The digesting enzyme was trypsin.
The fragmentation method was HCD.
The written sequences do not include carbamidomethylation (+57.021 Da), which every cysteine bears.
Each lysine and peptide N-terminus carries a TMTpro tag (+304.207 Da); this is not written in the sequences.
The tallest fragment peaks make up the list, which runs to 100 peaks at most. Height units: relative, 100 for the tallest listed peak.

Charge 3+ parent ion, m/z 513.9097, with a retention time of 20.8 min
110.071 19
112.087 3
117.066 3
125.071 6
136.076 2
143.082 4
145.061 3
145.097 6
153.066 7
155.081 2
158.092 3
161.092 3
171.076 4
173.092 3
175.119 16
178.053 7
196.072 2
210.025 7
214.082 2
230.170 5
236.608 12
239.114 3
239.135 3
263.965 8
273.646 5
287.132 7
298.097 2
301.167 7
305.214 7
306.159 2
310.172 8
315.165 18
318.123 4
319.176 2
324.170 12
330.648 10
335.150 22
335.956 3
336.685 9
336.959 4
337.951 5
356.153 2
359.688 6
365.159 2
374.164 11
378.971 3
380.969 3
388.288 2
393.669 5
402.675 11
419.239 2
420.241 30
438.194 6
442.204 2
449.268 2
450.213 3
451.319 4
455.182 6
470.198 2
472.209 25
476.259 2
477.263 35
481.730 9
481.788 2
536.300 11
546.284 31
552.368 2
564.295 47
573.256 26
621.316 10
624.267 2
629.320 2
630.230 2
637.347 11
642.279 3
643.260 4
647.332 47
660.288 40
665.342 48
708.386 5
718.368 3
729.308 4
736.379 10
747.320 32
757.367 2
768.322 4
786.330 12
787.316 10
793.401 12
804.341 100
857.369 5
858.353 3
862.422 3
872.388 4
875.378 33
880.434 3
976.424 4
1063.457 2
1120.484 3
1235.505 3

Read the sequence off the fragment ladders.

The precursor is at m/z 513.9097, its charge is 3+, and its neutral mass is 1538.707 Da.

y series, C-terminal end first, starting from the mass of water plus a proton (19.018):
y1 175.119: +156.101 = R
y2 335.150: +160.031 = C(+57.02)
y3 472.209: +137.059 = H
y4 573.256: +101.047 = T
y5 660.288: +87.032 = S
y6 747.320: +87.032 = S
y7 804.341: +57.021 = G
y8 875.378: +71.037 = A
y9 976.424: +101.046 = T
y10 1063.457: +87.033 = S
y11 1120.484: +57.027 = G
Beyond the last y ion, up to the whole peptide (MH+): 419.23 = tentatively D, after taking off the terminal +304.21

Reading the b ions from the N-terminus, with a proton (1.007) as the start:
b1 420.241: +419.234 = tentatively D, after taking off the terminal +304.21
b2 477.263: +57.022 = G
b3 564.295: +87.032 = S
b4 665.342: +101.047 = T
b5 736.379: +71.037 = A
b6 793.401: +57.022 = G
b7 880.434: +87.033 = S

These steps get as far as <419.234>GSTAGSSTHCR, leaving the gaps open.

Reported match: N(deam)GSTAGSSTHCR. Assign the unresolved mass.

(tmtpro)-N(deam) weighs 419.234, for the gap of 419.234.
The whole peptide comes to 1538.707 Da, against 1538.707 measured.

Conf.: firm
Fragment annotation:
  110.07 immonium H
  112.09 immonium R-NH3
  117.07 int(GS-CO)
  145.06 int(GS)
  145.10 int(TA-CO)
  155.08 int(TA-H2O)
  158.09 y1-NH3
  173.09 int(TA)
  175.12 y1
  236.61 y3^2
  239.11 int(TH)
  287.13 y4^2
  298.10 int(HC)
  305.21 cleaved tag
  318.12 y2-NH3
  330.65 y5^2
  335.15 y2
  365.16 y6-H2O^2
  374.16 y6^2
  393.67 y7-H2O^2
  402.68 y7^2
  420.24 b1
  438.19 y8^2
  449.27 a2
  455.18 y3-NH3
  472.21 y3
  477.26 b2
  536.30 a3
  546.28 b3-H2O
  564.30 b3
  573.26 y4
  637.35 a4
  642.28 y5-H2O
  643.26 y5-NH3
  647.33 b4-H2O
  660.29 y5
  665.34 b4
  708.39 a5
  718.37 b5-H2O
  729.31 y6-H2O
  736.38 b5
  747.32 y6
  786.33 y7-H2O
  787.32 y7-NH3
  793.40 b6
  804.34 y7
  857.37 y8-H2O
  858.35 y8-NH3
  862.42 b7-H2O
  875.38 y8
  880.43 b7
  976.42 y9
  1063.46 y10
  1120.48 y11